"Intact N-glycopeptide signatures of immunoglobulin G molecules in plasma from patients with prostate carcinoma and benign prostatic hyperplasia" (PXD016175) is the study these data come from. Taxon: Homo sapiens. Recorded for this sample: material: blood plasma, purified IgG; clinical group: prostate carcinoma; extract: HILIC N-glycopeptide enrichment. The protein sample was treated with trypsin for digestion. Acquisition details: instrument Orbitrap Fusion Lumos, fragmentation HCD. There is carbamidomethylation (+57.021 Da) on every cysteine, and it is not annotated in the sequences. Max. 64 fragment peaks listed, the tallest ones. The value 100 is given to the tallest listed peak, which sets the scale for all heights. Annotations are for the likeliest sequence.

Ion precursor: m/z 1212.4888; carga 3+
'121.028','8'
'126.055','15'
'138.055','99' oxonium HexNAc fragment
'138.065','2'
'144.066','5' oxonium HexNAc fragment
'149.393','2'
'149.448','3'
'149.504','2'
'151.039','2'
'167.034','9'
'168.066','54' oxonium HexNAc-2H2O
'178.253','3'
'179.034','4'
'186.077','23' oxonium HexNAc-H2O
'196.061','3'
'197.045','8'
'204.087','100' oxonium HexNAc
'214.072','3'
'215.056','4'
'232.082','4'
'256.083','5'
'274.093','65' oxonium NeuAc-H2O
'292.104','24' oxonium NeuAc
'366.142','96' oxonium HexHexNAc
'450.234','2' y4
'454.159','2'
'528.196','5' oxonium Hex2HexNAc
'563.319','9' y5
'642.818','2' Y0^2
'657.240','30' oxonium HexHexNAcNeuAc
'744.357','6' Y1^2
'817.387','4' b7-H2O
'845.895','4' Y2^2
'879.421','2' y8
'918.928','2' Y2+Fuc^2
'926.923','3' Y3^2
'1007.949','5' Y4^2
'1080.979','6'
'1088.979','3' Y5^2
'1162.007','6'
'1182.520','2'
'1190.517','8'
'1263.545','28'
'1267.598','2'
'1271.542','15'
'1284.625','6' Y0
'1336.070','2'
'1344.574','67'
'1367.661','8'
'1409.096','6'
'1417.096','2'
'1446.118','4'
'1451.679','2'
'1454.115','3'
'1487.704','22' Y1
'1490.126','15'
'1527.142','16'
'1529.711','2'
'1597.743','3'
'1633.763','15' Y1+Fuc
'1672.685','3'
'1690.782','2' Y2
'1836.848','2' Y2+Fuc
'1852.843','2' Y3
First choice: YKN[Glycan:HexNAc4Hex5Fuc1NeuAc2]NSDISSTR
How sure: probable
Modified residues: an N-glycan of composition HexNAc4Hex5Fuc1NeuAc2 on N3; Theoretical neutral mass: 3634.4409 Da; Error: +1.0 ppm; Explained intensity: 68%; Cleavages seen: 3 of 10; From protein: Immunoglobulin heavy constant mu (IGHM, P01871); Precursor neutral mass: 3634.445 Da